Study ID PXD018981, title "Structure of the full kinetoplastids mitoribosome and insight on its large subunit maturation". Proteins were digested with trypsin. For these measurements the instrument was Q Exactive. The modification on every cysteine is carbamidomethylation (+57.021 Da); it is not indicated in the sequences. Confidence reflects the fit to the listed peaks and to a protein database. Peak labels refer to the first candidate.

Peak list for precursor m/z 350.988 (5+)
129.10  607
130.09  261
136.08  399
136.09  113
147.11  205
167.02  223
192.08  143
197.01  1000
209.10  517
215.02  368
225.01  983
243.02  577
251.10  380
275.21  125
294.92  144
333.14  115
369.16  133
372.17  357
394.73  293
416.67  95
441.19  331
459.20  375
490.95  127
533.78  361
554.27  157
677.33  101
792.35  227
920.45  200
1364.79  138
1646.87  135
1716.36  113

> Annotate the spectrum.
- 147.11: y1
- 275.21: y2
- 394.73: y6++
- 533.78: y8++
- 209.10: b2
- 372.17: b3
- 459.20: b4
- 129.10: y1-H2O
- 130.09: y1-NH3
- 441.19: b4-H2O
- 554.27: b5-H2O
- 136.08: immonium Y

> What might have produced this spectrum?
AHYSLIDYDRIEKK - 0.99